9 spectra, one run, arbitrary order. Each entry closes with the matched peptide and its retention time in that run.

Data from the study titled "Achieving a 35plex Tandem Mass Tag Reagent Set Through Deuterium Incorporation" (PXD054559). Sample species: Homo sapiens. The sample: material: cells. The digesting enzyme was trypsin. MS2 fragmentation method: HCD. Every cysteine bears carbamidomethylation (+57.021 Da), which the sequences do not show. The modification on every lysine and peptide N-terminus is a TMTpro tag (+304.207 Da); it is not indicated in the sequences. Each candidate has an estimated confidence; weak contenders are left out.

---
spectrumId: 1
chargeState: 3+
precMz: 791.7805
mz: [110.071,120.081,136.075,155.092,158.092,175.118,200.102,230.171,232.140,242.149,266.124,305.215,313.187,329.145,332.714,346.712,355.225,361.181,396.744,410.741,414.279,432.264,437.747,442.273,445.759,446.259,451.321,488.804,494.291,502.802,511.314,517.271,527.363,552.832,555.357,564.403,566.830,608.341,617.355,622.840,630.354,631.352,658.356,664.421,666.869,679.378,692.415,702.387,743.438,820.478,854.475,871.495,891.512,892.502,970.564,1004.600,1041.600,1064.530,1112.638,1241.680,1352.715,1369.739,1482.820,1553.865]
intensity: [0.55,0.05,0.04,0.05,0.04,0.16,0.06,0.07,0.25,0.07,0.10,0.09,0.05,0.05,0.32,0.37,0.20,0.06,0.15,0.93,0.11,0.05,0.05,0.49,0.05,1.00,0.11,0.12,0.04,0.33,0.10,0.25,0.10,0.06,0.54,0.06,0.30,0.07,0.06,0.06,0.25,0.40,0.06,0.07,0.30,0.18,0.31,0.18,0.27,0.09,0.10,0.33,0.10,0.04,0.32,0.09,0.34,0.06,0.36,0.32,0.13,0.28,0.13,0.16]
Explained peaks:
m/z 175.118: y1 +R
m/z 232.140: y2 +G
m/z 361.181: y3 +E
m/z 517.271: y5 +GV
m/z 630.354: y6 +L
m/z 743.438: y7 +L
m/z 871.495: y8 +Q
m/z 970.564: y9 +V
m/z 1041.600: y10 +A
m/z 1112.638: y11 +A
m/z 1241.680: y12 +E
m/z 1369.739: y13 +Q
m/z 1482.820: y14 +L
m/z 1553.865: y15 +A
m/z 442.273: b1 +H
m/z 555.357: b2 +I
m/z 692.415: b3 +H
m/z 346.712: b3^2
m/z 820.478: b4 +Q
m/z 410.741: b4^2
m/z 891.512: b5 +A
m/z 446.259: b5^2
m/z 1004.600: b6 +L
m/z 502.802: b6^2
m/z 566.830: b7^2 +Q
m/z 631.352: b8^2 +E
m/z 666.869: b9^2 +A
m/z 702.387: b10^2 +A
m/z 158.092: y1-NH3
m/z 854.475: y8-NH3
m/z 1352.715: y13-NH3
m/z 437.747: b5-NH3^2
m/z 494.291: b6-NH3^2
m/z 622.840: b8-NH3^2
m/z 658.356: b9-NH3^2
m/z 414.279: a1
m/z 527.363: a2
m/z 664.421: a3
m/z 200.102: QA internal
m/z 242.149: LQ internal
m/z 266.124: HQ internal
m/z 313.187: QAL internal
m/z 329.145: QEA internal
m/z 110.071: immonium H
m/z 305.215: intact tag
Candidate peptides:
1) HIHQALQEAAVQLLGVEGR	0.99
RT (min): 70.2

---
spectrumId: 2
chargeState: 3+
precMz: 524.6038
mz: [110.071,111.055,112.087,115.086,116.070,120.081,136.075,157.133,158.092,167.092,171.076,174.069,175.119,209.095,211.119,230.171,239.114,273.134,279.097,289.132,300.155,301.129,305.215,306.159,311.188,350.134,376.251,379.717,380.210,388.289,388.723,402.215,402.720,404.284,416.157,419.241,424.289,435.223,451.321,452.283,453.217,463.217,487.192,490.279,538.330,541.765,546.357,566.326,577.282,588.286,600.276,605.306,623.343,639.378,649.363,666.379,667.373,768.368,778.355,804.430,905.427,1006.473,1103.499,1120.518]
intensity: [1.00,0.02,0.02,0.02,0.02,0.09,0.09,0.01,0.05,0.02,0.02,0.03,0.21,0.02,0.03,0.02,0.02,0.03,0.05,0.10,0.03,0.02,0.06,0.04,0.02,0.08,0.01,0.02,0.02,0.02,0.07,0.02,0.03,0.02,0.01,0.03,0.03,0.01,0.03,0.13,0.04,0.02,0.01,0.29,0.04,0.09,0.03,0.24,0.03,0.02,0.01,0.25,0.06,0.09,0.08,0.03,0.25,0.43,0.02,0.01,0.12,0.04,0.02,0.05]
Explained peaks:
m/z 175.119: y1 +R
m/z 306.159: y2 +M
m/z 419.241: y3 +I
m/z 490.279: y4 +A
m/z 605.306: y5 +D
m/z 768.368: y6 +Y
m/z 905.427: y7 +H
m/z 453.217: y7^2
m/z 1006.473: y8 +T
m/z 1120.518: y9 +N
m/z 452.283: b1 +F
m/z 566.326: b2 +N
m/z 667.373: b3 +T
m/z 804.430: b4 +H
m/z 402.720: b4^2
m/z 541.765: b6^2 +YD
m/z 577.282: b7^2 +A
m/z 158.092: y1-NH3
m/z 289.132: y2-NH3
m/z 402.215: y3-NH3
m/z 588.286: y5-NH3
m/z 1103.499: y9-NH3
m/z 649.363: b3-H2O
m/z 424.289: a1
m/z 538.330: a2
m/z 639.378: a3
m/z 211.119: TH-CO internal
m/z 239.114: TH internal
m/z 273.134: HY-CO internal
m/z 279.097: YD internal
m/z 300.155: DAI internal
m/z 301.129: HY internal
m/z 350.134: YDA internal
m/z 416.157: HYD internal
m/z 463.217: YDAI internal
m/z 487.192: HYDA internal
m/z 110.071: immonium H
m/z 112.087: immonium R-NH3
m/z 120.081: immonium F
m/z 136.075: immonium Y
m/z 305.215: intact tag
Candidate peptides:
1) FNTHYDAIMR	0.99
RT (min): 39.1

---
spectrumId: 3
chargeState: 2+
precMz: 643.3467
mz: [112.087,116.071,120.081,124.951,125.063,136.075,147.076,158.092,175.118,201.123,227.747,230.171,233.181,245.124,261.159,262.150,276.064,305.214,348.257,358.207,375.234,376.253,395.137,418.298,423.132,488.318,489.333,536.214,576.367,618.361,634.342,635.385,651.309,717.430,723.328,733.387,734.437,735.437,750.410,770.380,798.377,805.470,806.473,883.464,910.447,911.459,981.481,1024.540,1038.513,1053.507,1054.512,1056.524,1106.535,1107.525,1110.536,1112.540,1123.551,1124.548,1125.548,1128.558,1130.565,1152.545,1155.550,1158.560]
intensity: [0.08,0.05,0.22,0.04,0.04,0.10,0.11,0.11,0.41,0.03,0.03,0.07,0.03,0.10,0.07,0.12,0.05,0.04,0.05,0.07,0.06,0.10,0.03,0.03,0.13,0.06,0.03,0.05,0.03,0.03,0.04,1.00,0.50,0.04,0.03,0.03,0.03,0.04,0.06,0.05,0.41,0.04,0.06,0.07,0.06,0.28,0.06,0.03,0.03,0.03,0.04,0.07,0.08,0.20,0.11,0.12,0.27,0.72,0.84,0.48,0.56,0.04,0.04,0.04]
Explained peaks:
m/z 175.118: y1 +R
m/z 262.150: y2 +S
m/z 375.234: y3 +L
m/z 488.318: y4 +L
m/z 635.385: y5 +F
m/z 750.410: y6 +D
m/z 910.447: y7 +C
m/z 376.253: b1 +A
m/z 651.309: b3 +CD
m/z 798.377: b4 +F
m/z 911.459: b5 +L
m/z 1024.540: b6 +L
m/z 158.092: y1-NH3
m/z 245.124: y2-NH3
m/z 358.207: y3-NH3
m/z 618.361: y5-NH3
m/z 733.387: y6-NH3
m/z 348.257: a1
m/z 770.380: a4
m/z 883.464: a5
m/z 634.342: prec-H2O^2
m/z 201.123: LS internal
m/z 261.159: FL internal
m/z 276.064: CD internal
m/z 423.132: CDF internal
m/z 536.214: CDFL internal
m/z 112.087: immonium R-NH3
m/z 120.081: immonium F
m/z 305.214: intact tag
Candidate peptides:
1) ACDFLLSR	0.99
RT (min): 49.9

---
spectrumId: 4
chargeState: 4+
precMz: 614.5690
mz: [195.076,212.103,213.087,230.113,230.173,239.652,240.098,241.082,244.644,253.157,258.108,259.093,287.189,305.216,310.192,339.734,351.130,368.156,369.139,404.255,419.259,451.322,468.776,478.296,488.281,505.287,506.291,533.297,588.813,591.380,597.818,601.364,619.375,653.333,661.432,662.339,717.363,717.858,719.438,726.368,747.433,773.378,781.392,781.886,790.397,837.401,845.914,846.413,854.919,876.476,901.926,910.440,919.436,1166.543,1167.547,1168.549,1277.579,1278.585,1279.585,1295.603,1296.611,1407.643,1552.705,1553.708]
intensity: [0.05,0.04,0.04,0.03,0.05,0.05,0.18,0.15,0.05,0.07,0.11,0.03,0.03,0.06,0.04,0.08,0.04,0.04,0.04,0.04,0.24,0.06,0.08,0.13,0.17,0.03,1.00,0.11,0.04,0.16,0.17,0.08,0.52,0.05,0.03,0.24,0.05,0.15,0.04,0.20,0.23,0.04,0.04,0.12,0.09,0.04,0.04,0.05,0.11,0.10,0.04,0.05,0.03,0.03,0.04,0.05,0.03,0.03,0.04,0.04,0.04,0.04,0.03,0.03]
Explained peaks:
m/z 451.322: y1 +K
m/z 339.734: y3^2 +AR
m/z 404.255: y4^2 +E
m/z 468.776: y5^2 +E
m/z 533.297: y6^2 +E
m/z 597.818: y7^2 +E
m/z 662.339: y8^2 +E
m/z 726.368: y9^2 +Q
m/z 790.397: y10^2 +Q
m/z 854.919: y11^2 +E
m/z 419.259: b1 +N
m/z 506.291: b2 +S
m/z 619.375: b3 +L
m/z 747.433: b4 +Q
m/z 876.476: b5 +E
m/z 661.432: y3-NH3
m/z 588.813: y7-H2O^2
m/z 653.333: y8-H2O^2
m/z 717.363: y9-H2O^2
m/z 717.858: y9-NH3^2
m/z 781.392: y10-H2O^2
m/z 781.886: y10-NH3^2
m/z 845.914: y11-H2O^2
m/z 846.413: y11-NH3^2
m/z 910.440: y12-NH3^2
m/z 488.281: b2-H2O
m/z 601.364: b3-H2O
m/z 478.296: a2
m/z 591.380: a3
m/z 719.438: a4
m/z 230.113: QE-CO internal
m/z 240.098: QE-H2O internal
m/z 241.082: EE-H2O internal
m/z 258.108: QE internal
m/z 259.093: EE internal
m/z 305.216: intact tag
Candidate peptides:
1) NSLQEQQEEEEEARK	0.99
RT (min): 17.5

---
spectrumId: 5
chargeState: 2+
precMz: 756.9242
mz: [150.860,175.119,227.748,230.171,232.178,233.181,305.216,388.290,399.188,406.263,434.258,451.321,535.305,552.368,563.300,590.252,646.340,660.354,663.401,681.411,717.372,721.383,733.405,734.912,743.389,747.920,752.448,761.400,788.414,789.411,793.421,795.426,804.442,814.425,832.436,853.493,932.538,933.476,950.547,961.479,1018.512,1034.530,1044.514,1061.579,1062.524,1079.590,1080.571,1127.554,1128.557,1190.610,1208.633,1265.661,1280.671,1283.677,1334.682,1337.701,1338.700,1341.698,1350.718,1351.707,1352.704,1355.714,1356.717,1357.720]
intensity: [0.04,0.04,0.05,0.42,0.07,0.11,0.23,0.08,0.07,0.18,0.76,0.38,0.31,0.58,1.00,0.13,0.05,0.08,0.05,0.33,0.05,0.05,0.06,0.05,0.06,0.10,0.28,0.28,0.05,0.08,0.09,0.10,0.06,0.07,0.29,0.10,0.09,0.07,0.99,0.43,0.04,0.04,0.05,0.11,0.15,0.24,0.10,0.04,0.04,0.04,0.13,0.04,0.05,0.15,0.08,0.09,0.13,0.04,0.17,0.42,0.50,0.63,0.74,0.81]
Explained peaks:
m/z 451.321: y1 +K
m/z 552.368: y2 +T
m/z 681.411: y3 +E
m/z 752.448: y4 +A
m/z 853.493: y5 +T
m/z 950.547: y6 +P
m/z 1079.590: y7 +E
m/z 434.258: b1 +E
m/z 563.300: b2 +E
m/z 660.354: b3 +P
m/z 761.400: b4 +T
m/z 832.436: b5 +A
m/z 961.479: b6 +E
m/z 1062.524: b7 +T
m/z 663.401: y3-H2O
m/z 932.538: y6-H2O
m/z 1061.579: y7-H2O
m/z 743.389: b4-H2O
m/z 814.425: b5-H2O
m/z 1044.514: b7-H2O
m/z 406.263: a1
m/z 535.305: a2
m/z 733.405: a4
m/z 804.442: a5
m/z 1034.530: a7
m/z 747.920: prec-H2O^2
m/z 399.188: EPTA internal
m/z 305.216: intact tag
Candidate peptides:
1) EEPTAETK	0.99
RT (min): 16.3

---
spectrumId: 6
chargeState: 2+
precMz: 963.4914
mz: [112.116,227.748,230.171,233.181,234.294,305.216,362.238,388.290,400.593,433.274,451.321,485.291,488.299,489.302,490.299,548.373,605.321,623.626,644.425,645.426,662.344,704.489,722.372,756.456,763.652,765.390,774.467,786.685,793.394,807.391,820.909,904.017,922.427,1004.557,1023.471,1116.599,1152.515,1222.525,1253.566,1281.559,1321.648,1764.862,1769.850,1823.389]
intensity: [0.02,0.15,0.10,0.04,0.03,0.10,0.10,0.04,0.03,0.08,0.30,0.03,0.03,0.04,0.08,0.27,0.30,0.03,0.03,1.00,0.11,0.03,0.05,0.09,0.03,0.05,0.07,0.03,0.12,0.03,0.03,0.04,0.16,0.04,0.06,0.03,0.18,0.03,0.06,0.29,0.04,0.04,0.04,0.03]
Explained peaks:
m/z 451.321: y1 +K
m/z 548.373: y2 +P
m/z 645.426: y3 +P
m/z 774.467: y4 +E
m/z 1004.557: y6 +TE
m/z 1321.648: y9 +GME
m/z 362.238: b1 +G
m/z 433.274: b2 +A
m/z 490.299: b3 +G
m/z 605.321: b4 +D
m/z 662.344: b5 +G
m/z 793.394: b6 +M
m/z 922.427: b7 +E
m/z 1023.471: b8 +T
m/z 1152.515: b9 +E
m/z 1281.559: b10 +E
m/z 756.456: y4-H2O
m/z 765.390: a6
m/z 1253.566: a10
m/z 305.216: intact tag
Candidate peptides:
1) GAGDGMETEEPPK	0.99
RT (min): 25.4

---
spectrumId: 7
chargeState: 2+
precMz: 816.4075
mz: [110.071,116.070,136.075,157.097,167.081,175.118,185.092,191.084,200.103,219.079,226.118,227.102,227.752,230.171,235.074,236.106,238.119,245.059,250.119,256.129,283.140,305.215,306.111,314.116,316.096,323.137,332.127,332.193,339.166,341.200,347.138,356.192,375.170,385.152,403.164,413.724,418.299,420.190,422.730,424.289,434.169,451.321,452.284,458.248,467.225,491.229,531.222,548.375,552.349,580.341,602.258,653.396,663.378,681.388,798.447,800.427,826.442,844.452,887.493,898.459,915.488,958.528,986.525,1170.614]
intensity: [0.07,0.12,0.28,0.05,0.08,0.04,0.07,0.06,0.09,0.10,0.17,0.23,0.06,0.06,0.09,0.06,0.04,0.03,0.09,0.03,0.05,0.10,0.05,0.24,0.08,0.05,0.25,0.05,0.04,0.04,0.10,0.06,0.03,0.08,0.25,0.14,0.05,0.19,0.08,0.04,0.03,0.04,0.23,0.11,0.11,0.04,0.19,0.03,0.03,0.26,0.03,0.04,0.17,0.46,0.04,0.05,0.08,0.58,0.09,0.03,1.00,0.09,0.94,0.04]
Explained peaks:
m/z 116.070: y1 +P
m/z 452.284: b1 +F
m/z 580.341: b2 +Q
m/z 681.388: b3 +T
m/z 844.452: b4 +Y
m/z 915.488: b5 +A
m/z 986.525: b6 +A
m/z 1170.614: b8 +PS
m/z 226.118: y2-H2O
m/z 227.102: y2-NH3
m/z 531.222: y5-H2O
m/z 663.378: b3-H2O
m/z 826.442: b4-H2O
m/z 898.459: b5-NH3
m/z 424.289: a1
m/z 552.349: a2
m/z 653.396: a3
m/z 887.493: a5
m/z 958.528: a6
m/z 157.097: PS-CO internal
m/z 167.081: PS-H2O internal
m/z 185.092: PS internal
m/z 191.084: M[Oxidation]A-CO internal
m/z 200.103: AQ internal
m/z 219.079: M[Oxidation]A internal
m/z 235.074: SM[Oxidation] internal
m/z 238.119: APS-H2O internal
m/z 256.129: APS internal
m/z 306.111: SM[Oxidation]A internal
m/z 314.116: PSM[Oxidation]-H2O internal
m/z 332.127: PSM[Oxidation] internal
m/z 347.138: M[Oxidation]AQ internal
m/z 403.164: APSM[Oxidation] internal
m/z 434.169: SM[Oxidation]AQ internal
m/z 136.075: immonium Y
m/z 305.215: intact tag
Candidate peptides:
1) FQTYAAPSM[Oxidation]AQP	0.99
RT (min): 43.4

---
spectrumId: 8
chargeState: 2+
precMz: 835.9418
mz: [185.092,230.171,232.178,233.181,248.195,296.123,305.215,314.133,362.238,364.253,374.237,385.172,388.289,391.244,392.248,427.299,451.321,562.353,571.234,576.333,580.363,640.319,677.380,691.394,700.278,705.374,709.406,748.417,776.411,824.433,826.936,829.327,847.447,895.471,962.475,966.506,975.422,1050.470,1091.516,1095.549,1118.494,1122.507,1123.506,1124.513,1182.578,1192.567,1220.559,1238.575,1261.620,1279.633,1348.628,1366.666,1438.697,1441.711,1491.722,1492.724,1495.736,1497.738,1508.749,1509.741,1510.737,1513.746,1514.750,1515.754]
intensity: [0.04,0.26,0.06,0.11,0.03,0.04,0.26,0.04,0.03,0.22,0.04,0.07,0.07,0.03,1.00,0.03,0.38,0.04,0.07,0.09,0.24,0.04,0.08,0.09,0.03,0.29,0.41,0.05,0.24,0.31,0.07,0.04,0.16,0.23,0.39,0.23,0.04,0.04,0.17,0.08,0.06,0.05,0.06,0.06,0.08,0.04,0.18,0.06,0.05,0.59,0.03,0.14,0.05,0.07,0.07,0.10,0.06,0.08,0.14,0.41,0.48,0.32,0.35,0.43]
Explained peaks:
m/z 451.321: y1 +K
m/z 580.363: y2 +E
m/z 709.406: y3 +E
m/z 824.433: y4 +D
m/z 895.471: y5 +A
m/z 966.506: y6 +A
m/z 1095.549: y7 +E
m/z 1182.578: y8 +S
m/z 1279.633: y9 +P
m/z 640.319: y9^2
m/z 392.248: b1 +S
m/z 576.333: b3 +PS
m/z 705.374: b4 +E
m/z 776.411: b5 +A
m/z 847.447: b6 +A
m/z 962.475: b7 +D
m/z 1091.516: b8 +E
m/z 1220.559: b9 +E
m/z 562.353: y2-H2O
m/z 691.394: y3-H2O
m/z 1261.620: y9-H2O
m/z 364.253: a1
m/z 677.380: a4
m/z 748.417: a5
m/z 1192.567: a9
m/z 826.936: prec-H2O^2
m/z 185.092: PS internal
m/z 296.123: PSE-H2O internal
m/z 314.133: PSE internal
m/z 385.172: PSEA internal
m/z 571.234: PSEAAD internal
m/z 305.215: intact tag
Candidate peptides:
1) SPSEAADEEK	0.99
RT (min): 16.3

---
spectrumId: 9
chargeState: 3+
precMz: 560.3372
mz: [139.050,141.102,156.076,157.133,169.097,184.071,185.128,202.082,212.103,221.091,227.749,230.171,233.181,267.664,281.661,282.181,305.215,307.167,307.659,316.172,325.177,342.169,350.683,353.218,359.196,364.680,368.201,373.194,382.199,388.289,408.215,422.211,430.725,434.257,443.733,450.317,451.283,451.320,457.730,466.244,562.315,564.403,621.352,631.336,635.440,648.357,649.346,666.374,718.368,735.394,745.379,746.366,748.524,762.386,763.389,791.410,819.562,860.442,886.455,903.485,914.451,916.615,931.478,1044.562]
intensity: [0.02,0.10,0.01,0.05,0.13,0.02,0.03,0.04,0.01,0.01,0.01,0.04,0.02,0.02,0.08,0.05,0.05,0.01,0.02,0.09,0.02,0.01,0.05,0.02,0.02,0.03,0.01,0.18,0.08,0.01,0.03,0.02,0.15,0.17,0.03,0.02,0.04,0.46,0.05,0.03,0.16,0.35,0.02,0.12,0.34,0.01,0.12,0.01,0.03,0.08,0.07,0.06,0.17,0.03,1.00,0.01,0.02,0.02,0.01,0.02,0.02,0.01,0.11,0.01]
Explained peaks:
m/z 451.320: y1 +K
m/z 564.403: y2 +I
m/z 635.440: y3 +A
m/z 748.524: y4 +L
m/z 819.562: y5 +A
m/z 916.615: y6 +P
m/z 434.257: b1 +E
m/z 562.315: b2 +Q
m/z 649.346: b3 +S
m/z 763.389: b4 +N
m/z 860.442: b5 +P
m/z 931.478: b6 +A
m/z 1044.562: b7 +L
m/z 631.336: b3-H2O
m/z 745.379: b4-H2O
m/z 746.366: b4-NH3
m/z 914.451: b6-NH3
m/z 621.352: a3
m/z 735.394: a4
m/z 903.485: a6
m/z 141.102: PA-CO internal
m/z 157.133: AL-CO internal
m/z 169.097: PA internal
m/z 184.071: SN-H2O internal
m/z 185.128: AL internal
m/z 202.082: SN internal
m/z 212.103: NP internal
m/z 282.181: PAL internal
m/z 353.218: PALA internal
m/z 305.215: intact tag
Candidate peptides:
1) EQSNPALAIK	0.99
RT (min): 41.6